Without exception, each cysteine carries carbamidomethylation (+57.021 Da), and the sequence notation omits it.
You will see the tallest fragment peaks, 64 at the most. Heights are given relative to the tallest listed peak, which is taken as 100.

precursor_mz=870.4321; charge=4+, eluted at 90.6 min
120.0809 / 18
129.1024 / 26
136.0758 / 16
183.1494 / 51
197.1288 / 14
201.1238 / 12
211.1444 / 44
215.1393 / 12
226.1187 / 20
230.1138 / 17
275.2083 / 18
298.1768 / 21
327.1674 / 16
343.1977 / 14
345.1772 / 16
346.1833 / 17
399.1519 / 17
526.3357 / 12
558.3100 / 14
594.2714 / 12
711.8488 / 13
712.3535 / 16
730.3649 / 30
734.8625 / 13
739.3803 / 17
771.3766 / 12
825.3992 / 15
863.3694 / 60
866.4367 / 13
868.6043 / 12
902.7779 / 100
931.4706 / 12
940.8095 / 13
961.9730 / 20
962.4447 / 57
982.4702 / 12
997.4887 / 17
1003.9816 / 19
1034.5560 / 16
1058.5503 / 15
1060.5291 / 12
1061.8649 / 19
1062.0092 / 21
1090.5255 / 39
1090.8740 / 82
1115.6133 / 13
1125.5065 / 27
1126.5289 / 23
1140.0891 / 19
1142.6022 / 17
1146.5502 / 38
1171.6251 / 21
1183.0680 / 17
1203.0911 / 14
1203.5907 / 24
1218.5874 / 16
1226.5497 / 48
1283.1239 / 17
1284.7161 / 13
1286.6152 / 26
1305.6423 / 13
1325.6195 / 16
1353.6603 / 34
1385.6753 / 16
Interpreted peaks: immonium F (120.0809), b3-18 (226.1187), b4-18 (327.1674), b4 (345.1772), y25^3 (902.7779), y18^2 (1003.9816), y19^2 (1060.5291), y21^2 (1146.5502), y22^2 (1203.0911), y22^2 iso1 (1203.5907), y25^2 (1353.6603)
Best match: GSVTLSDLPGFLGDLASEEDSIEKDKEEAAISR
Reliability: 0.60
Also possible: n/a

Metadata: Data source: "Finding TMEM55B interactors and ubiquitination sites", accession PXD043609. Organism(s): Homo sapiens. The sample: strain: U2OS; material: cells; genotype: overexpression of TMEM55B-GFP; extract: GFP immunoprecipitation, gel bands. Digestion protease: trypsin. The spectra come from Orbitrap Fusion Lumos, and fragmentation was by HCD.